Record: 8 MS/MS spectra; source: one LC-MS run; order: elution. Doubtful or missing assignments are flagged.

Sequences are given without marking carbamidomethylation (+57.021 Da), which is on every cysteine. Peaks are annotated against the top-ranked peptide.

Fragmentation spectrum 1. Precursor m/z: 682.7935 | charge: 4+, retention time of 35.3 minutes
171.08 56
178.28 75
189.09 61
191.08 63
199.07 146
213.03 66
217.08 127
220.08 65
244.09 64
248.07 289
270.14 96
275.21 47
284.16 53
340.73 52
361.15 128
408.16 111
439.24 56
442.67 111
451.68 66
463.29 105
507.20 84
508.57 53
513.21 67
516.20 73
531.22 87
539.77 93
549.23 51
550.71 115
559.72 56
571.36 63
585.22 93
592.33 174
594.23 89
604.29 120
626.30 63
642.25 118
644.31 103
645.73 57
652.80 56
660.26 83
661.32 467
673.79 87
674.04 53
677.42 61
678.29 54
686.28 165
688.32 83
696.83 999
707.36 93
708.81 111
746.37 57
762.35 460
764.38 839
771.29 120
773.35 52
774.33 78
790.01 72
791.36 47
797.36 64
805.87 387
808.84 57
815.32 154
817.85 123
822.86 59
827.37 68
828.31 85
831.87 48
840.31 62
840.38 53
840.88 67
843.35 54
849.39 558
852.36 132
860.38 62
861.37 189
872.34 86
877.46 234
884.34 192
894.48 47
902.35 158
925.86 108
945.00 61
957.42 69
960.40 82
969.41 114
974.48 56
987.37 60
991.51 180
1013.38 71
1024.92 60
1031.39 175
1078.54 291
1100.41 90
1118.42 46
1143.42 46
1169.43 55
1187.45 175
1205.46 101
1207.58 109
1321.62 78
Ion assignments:
| m/z | ion |
|---|---|
| 275.21 | y2 |
| 463.29 | y4 |
| 592.33 | y5 |
| 707.36 | y6 |
| 764.38 | y7 |
| 877.46 | y8 |
| 439.24 | y8 2+ |
| 991.51 | y9 |
| 1078.54 | y10 |
| 539.77 | y10 2+ |
| 1207.58 | y11 |
| 604.29 | y11 2+ |
| 1321.62 | y12 |
| 661.32 | y12 2+ |
| 696.83 | y13 2+ |
| 762.35 | y14 2+ |
| 508.57 | y14 3+ |
| 805.87 | y15 2+ |
| 849.39 | y16 2+ |
| 957.42 | y18 2+ |
| 790.01 | y22 3+ |
| 248.07 | b2 |
| 361.15 | b3 |
| 549.23 | b5 |
| 815.32 | b7 |
| 902.35 | b8 |
| 1031.39 | b9 |
| 1118.42 | b10 |
| 1205.46 | b11 |
| 746.37 | y7-H2O |
| 974.48 | y9-NH3 |
| 652.80 | y12-NH3 2+ |
| 688.32 | y13-NH3 2+ |
| 797.36 | y15-NH3 2+ |
| 840.38 | y16-H2O 2+ |
| 840.88 | y16-NH3 2+ |
| 1024.92 | y19-H2O 2+ |
| 531.22 | b5-H2O |
| 644.31 | b6-H2O |
| 884.34 | b8-H2O |
| 1013.38 | b9-H2O |
| 1100.41 | b10-H2O |
| 1187.45 | b11-H2O |
| 220.08 | a2 |
| 678.29 | prec-H2O 4+ |
| 171.08 | internal ST-H2O |
| 189.09 | internal ST |
| 199.07 | internal SE-H2O |
| 217.08 | internal SE |
| 244.09 | internal NE |
Sequence: SCLSTIESESSMANESNIGDESTKK plus an aluminium ion in place of three protons (+23.958 Da), site not determined - 90%

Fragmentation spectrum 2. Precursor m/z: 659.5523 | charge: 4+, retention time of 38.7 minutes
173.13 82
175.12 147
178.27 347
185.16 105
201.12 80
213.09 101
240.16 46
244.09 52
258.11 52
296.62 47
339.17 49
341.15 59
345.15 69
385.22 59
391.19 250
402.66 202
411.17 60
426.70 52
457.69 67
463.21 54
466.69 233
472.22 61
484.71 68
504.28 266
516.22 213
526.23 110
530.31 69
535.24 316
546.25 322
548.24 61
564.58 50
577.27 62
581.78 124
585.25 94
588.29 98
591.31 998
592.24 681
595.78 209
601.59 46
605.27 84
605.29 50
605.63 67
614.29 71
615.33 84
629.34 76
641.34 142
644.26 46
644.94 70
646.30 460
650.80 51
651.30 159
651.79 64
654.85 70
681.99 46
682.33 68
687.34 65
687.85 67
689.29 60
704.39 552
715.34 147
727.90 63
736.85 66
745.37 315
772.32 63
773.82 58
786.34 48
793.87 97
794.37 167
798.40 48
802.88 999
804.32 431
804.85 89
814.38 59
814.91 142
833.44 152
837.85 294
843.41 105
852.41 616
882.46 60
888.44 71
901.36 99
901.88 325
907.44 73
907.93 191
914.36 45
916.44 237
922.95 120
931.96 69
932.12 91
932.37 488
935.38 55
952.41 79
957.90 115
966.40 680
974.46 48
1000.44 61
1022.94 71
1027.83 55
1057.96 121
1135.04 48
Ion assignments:
| m/z | ion |
|---|---|
| 175.12 | y1 |
| 391.19 | y3 |
| 504.28 | y4 |
| 591.31 | y5 |
| 704.39 | y6 |
| 833.44 | y7 |
| 687.85 | y11 2+ |
| 745.37 | y12 2+ |
| 802.88 | y13 2+ |
| 852.41 | y14 2+ |
| 916.44 | y15 2+ |
| 681.99 | y17 3+ |
| 592.24 | b4 |
| 296.62 | b4 2+ |
| 689.29 | b5 |
| 345.15 | b5 2+ |
| 804.32 | b6 |
| 402.66 | b6 2+ |
| 932.37 | b7 |
| 466.69 | b7 2+ |
| 516.22 | b8 2+ |
| 773.82 | b12 2+ |
| 837.85 | b13 2+ |
| 901.88 | b14 2+ |
| 601.59 | b14 3+ |
| 966.40 | b15 2+ |
| 1022.94 | b16 2+ |
| 736.85 | y12-NH3 2+ |
| 793.87 | y13-H2O 2+ |
| 794.37 | y13-NH3 2+ |
| 843.41 | y14-H2O 2+ |
| 907.44 | y15-H2O 2+ |
| 907.93 | y15-NH3 2+ |
| 914.36 | b7-H2O |
| 457.69 | b7-H2O 2+ |
| 957.90 | b15-NH3 2+ |
| 1057.96 | b17-NH3 2+ |
| 173.13 | internal LS-CO |
| 201.12 | internal LS |
| 213.09 | internal DP |
| 244.09 | internal DQ |
| 258.11 | internal EQ |
| 341.15 | internal PDQ |
| 682.33 | y17 3+ isotope |
Sequence: [Acetyl]-DRYDPDQVDDREQQELSLSER - 40%; alternatively another sequence or form - 60%

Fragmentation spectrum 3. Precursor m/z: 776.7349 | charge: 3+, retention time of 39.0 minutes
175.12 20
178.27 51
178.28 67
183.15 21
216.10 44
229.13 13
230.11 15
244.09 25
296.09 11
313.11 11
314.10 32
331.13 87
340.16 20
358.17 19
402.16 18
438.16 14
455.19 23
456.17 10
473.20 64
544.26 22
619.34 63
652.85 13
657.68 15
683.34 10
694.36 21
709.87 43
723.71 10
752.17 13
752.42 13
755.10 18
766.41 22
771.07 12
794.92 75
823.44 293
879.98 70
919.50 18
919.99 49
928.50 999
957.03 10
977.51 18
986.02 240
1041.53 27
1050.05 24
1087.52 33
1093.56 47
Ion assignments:
| m/z | ion |
|---|---|
| 175.12 | y1 |
| 652.85 | y12 2+ |
| 709.87 | y13 2+ |
| 766.41 | y14 2+ |
| 794.92 | y15 2+ |
| 823.44 | y16 2+ |
| 879.98 | y17 2+ |
| 928.50 | y18 2+ |
| 986.02 | y19 2+ |
| 1050.05 | y20 2+ |
| 1093.56 | y21 2+ |
| 230.11 | b3 |
| 358.17 | b4 |
| 473.20 | b5 |
| 683.34 | b7 |
| 919.50 | y18-H2O 2+ |
| 919.99 | y18-NH3 2+ |
| 977.51 | y19-NH3 2+ |
| 1041.53 | y20-NH3 2+ |
| 340.16 | b4-H2O |
| 455.19 | b5-H2O |
| 456.17 | b5-NH3 |
| 771.07 | prec-NH3 3+ |
| 216.10 | internal SQ |
| 244.09 | internal QD |
| 313.11 | internal SQD-H2O |
| 331.13 | internal SQD |
| 402.16 | internal ASQD |
Sequence: AASQDPIGGLNQASGTSLSEIRR - 99%
Formula: C95H162N32O36

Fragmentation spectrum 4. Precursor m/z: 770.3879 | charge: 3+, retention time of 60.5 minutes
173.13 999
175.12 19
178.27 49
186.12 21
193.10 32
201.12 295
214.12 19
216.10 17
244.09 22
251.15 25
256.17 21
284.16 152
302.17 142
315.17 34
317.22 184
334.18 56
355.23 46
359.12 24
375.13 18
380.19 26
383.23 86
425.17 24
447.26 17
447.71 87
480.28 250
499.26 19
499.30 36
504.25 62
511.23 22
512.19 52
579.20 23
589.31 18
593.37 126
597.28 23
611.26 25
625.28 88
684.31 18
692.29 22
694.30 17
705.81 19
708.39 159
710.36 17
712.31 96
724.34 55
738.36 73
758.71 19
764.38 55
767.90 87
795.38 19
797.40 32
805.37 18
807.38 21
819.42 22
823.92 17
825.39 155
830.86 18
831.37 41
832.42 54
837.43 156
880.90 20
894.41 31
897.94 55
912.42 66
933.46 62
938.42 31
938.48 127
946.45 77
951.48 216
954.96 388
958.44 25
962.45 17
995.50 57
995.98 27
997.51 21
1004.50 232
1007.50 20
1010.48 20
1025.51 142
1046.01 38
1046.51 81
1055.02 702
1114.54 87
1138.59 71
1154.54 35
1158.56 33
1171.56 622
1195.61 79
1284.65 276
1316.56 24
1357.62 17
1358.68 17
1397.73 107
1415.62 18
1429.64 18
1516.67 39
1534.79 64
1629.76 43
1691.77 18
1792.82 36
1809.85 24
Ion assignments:
| m/z | ion |
|---|---|
| 317.22 | y2 |
| 480.28 | y3 |
| 593.37 | y4 |
| 708.39 | y5 |
| 837.43 | y6 |
| 951.48 | y7 |
| 1114.54 | y8 |
| 1171.56 | y9 |
| 1284.65 | y10 |
| 1397.73 | y11 |
| 1534.79 | y12 |
| 767.90 | y12 2+ |
| 832.42 | y13 2+ |
| 897.94 | y14 2+ |
| 954.96 | y15 2+ |
| 1004.50 | y16 2+ |
| 1055.02 | y17 2+ |
| 201.12 | b2 |
| 302.17 | b3 |
| 912.42 | b8 |
| 1025.51 | b9 |
| 1138.59 | b10 |
| 1195.61 | b11 |
| 1358.68 | b12 |
| 819.42 | y6-H2O |
| 933.46 | y7-H2O |
| 1154.54 | y9-NH3 |
| 946.45 | y15-NH3 2+ |
| 995.50 | y16-H2O 2+ |
| 995.98 | y16-NH3 2+ |
| 1046.01 | y17-H2O 2+ |
| 1046.51 | y17-NH3 2+ |
| 284.16 | b3-H2O |
| 383.23 | b4-H2O |
| 894.41 | b8-H2O |
| 447.71 | b8-H2O 2+ |
| 1007.50 | b9-H2O |
| 504.25 | b9-H2O 2+ |
| 589.31 | b11-H2O 2+ |
| 173.13 | a2 |
| 997.51 | a9 |
| 764.38 | prec-H2O 3+ |
| 186.12 | internal VN-CO |
| 214.12 | internal VN |
| 216.10 | internal NE-CO |
| 244.09 | internal NE |
| 251.15 | internal HL |
| 315.17 | internal TVN |
| 334.18 | internal YK[Acetyl] |
| 359.12 | internal NED |
| 375.13 | internal NME |
| 380.19 | internal EHL |
| 447.26 | internal IYK[Acetyl] |
| 511.23 | internal MEHL |
| 512.19 | internal NMEH |
Sequence: SLTVNMEHLIGYNEDIYK[Acetyl]K - 99%
Formula: C103H161N25O33S

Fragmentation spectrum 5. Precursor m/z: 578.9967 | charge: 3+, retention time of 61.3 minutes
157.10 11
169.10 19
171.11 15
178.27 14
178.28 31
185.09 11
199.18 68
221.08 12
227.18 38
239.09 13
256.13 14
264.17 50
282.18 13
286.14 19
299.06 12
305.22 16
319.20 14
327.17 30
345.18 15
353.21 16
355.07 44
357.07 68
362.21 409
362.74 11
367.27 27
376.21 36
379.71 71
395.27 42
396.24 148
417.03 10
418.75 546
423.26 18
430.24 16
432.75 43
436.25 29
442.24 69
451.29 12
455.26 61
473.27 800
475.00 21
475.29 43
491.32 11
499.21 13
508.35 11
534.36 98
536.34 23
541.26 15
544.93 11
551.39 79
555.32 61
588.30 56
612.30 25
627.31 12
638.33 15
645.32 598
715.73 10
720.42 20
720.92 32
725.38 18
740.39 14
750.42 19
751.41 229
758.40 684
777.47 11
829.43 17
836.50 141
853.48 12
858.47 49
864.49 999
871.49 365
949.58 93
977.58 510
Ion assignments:
| m/z | ion |
|---|---|
| 319.20 | y3 |
| 473.27 | y5 |
| 588.30 | y6 |
| 645.32 | y7 |
| 758.40 | y8 |
| 379.71 | y8 2+ |
| 871.49 | y9 |
| 436.25 | y9 2+ |
| 442.24 | b4 |
| 555.32 | b5 |
| 751.41 | b7 |
| 376.21 | b7 2+ |
| 864.49 | b8 |
| 432.75 | b8 2+ |
| 977.58 | b9 |
| 455.26 | y5-H2O |
| 286.14 | y6-NH3 2+ |
| 627.31 | y7-H2O |
| 740.39 | y8-H2O |
| 853.48 | y9-H2O |
| 836.50 | a8 |
| 949.58 | a9 |
| 171.11 | internal LG |
| 199.18 | internal LL-CO |
| 227.18 | internal LL |
| 256.13 | internal PGT |
| 327.17 | internal PGTA |
| 423.26 | internal IN[Ammonia-loss]VL |
Sequence: LRGDIN[Ammonia-loss]VLLLGDPGTAK - 35%; alternatively IRGDIN[Ammonia-loss]VLLLGDPGTAK - 35%; alternatively another sequence or form - 30%

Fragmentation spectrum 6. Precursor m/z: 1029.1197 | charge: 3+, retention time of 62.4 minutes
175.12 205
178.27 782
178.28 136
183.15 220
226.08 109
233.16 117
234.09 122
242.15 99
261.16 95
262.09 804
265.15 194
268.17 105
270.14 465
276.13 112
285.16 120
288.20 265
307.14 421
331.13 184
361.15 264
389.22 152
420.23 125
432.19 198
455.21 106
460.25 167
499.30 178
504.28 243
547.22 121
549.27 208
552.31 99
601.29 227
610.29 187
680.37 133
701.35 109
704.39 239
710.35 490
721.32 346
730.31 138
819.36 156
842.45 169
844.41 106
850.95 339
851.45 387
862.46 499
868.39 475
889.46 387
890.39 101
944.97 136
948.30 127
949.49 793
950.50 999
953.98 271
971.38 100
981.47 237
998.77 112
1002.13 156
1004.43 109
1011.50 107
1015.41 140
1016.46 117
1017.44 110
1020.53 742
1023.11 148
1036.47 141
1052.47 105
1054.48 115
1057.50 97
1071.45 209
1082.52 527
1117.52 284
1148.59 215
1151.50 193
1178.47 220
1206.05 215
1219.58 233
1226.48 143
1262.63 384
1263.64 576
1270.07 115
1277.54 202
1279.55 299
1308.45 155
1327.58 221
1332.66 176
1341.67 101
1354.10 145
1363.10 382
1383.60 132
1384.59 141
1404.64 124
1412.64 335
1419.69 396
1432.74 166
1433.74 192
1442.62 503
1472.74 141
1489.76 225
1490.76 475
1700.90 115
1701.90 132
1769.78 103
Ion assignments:
| m/z | ion |
|---|---|
| 265.15 | y2 |
| 1036.47 | y8 |
| 1151.50 | y9 |
| 1279.55 | y10 |
| 1442.62 | y11 |
| 1769.78 | y14 |
| 601.29 | b5 |
| 819.36 | b7 |
| 890.39 | b8 |
| 1004.43 | b9 |
| 1117.52 | b10 |
| 455.21 | b4-H2O |
| 730.31 | b6-H2O |
| 1412.64 | b13-H2O |
Sequence: ETELQM[Oxidation]AANLQANNVYQDNERDQEVF - 90%
Formula: C128H197N37O50S

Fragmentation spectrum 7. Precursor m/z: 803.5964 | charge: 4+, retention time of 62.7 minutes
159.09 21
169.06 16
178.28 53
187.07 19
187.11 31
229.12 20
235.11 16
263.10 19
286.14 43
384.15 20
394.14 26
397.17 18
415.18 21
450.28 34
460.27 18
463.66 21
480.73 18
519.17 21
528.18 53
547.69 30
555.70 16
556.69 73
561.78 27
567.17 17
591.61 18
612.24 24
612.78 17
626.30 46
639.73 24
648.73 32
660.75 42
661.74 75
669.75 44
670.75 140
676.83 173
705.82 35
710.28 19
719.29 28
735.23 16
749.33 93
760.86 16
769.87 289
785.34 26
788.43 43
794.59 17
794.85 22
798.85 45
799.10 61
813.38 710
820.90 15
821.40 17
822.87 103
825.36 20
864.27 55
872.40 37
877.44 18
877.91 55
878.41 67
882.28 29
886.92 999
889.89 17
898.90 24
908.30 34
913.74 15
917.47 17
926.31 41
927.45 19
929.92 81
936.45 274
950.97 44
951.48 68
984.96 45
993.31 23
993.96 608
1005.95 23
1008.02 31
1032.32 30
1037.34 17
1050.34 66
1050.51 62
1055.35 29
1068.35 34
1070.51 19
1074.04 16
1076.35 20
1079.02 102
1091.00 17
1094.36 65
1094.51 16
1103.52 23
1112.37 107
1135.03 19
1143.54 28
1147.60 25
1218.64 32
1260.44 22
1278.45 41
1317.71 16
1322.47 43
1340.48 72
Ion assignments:
| m/z | ion |
|---|---|
| 450.28 | y3 |
| 561.78 | y8 2+ |
| 626.30 | y9 2+ |
| 676.83 | y10 2+ |
| 769.87 | y11 2+ |
| 813.38 | y12 2+ |
| 886.92 | y13 2+ |
| 591.61 | y13 3+ |
| 936.45 | y14 2+ |
| 993.96 | y15 2+ |
| 1050.51 | y16 2+ |
| 1079.02 | y17 2+ |
| 1143.54 | y18 2+ |
| 913.74 | y22 3+ |
| 187.07 | b2 |
| 926.31 | b9 |
| 1055.35 | b10 |
| 1112.37 | b11 |
| 1340.48 | b13 |
| 760.86 | y11-H2O 2+ |
| 877.91 | y13-H2O 2+ |
| 878.41 | y13-NH3 2+ |
| 927.45 | y14-H2O 2+ |
| 984.96 | y15-H2O 2+ |
| 1070.51 | y17-NH3 2+ |
| 1135.03 | y18-NH3 2+ |
| 169.06 | b2-H2O |
| 384.15 | b4-H2O |
| 908.30 | b9-H2O |
| 1037.34 | b10-H2O |
| 1094.36 | b11-H2O |
| 1322.47 | b13-H2O |
| 799.10 | prec-H2O 4+ |
| 229.12 | internal LD |
| 235.11 | internal FS |
| 286.14 | internal GLD |
| 415.18 | internal EGLD |
| 159.09 | imm W |
Sequence: EGNTANEGEEGLDVFSWTEEEEREFRK + an aluminium ion in place of three protons (+23.958 Da) (site open) - 90%

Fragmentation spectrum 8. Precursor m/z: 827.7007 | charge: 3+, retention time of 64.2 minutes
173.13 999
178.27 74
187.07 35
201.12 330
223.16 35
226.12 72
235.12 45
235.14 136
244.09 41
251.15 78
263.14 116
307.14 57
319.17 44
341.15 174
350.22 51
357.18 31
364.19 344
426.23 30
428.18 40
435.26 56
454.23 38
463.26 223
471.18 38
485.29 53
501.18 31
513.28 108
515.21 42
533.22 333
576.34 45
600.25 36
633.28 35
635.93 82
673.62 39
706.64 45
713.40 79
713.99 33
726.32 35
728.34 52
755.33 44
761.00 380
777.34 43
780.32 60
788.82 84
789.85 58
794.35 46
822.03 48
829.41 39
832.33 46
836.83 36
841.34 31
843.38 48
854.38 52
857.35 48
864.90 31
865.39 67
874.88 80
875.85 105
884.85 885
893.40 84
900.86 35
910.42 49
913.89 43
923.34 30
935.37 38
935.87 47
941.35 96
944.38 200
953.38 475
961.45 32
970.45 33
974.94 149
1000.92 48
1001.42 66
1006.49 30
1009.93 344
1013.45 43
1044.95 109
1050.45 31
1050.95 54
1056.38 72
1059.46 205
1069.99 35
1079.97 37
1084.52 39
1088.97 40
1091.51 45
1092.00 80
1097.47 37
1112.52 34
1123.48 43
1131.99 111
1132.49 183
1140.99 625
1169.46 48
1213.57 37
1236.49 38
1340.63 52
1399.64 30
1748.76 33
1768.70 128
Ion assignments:
| m/z | ion |
|---|---|
| 533.22 | y5 |
| 941.35 | y8 |
| 1056.38 | y9 |
| 1169.46 | y10 |
| 1768.70 | y15 |
| 953.38 | y16 2+ |
| 1009.93 | y17 2+ |
| 1059.46 | y18 2+ |
| 706.64 | y18 3+ |
| 1140.99 | y19 2+ |
| 761.00 | y19 3+ |
| 201.12 | b2 |
| 364.19 | b3 |
| 463.26 | b4 |
| 576.34 | b5 |
| 713.40 | b6 |
| 1084.52 | b9 |
| 1213.57 | b10 |
| 974.94 | b16 2+ |
| 515.21 | y5-H2O |
| 923.34 | y8-H2O |
| 944.38 | y16-H2O 2+ |
| 1000.92 | y17-H2O 2+ |
| 1001.42 | y17-NH3 2+ |
| 1050.45 | y18-H2O 2+ |
| 1050.95 | y18-NH3 2+ |
| 1131.99 | y19-H2O 2+ |
| 1132.49 | y19-NH3 2+ |
| 173.13 | a2 |
| 435.26 | a4 |
| 822.03 | prec-NH3 3+ |
| 223.16 | internal IH-CO |
| 226.12 | internal PQ |
| 235.12 | internal HP |
| 235.14 | internal VY-CO |
| 244.09 | internal DQ |
| 251.15 | internal IH |
| 263.14 | internal VY |
| 341.15 | internal PQD |
| 350.22 | internal VIH |
| 357.18 | internal LDQ |
| 428.18 | internal PQDS |
| 501.18 | internal PNCE |
| 513.28 | internal YVIH |
| 600.25 | internal PNCEV |
Sequence: TVYVIHPNCEVLDQLEPQDSS + a calcium ion in place of two protons (+37.947 Da) (site open) - 90%

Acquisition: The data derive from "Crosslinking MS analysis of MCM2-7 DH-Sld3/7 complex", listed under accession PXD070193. Source organism: Saccharomyces cerevisiae. BS3-crosslinked complex, glycerol gradient purified, acetone precipitated, reduced, alkylated, LysC/trypsin digested, C18 StageTip desalted, Superdex 30 SEC fractionated; nanoLC-MS/MS on Orbitrap Fusion Lumos. Digested with trypsin. Instrument of acquisition: Orbitrap Fusion Lumos.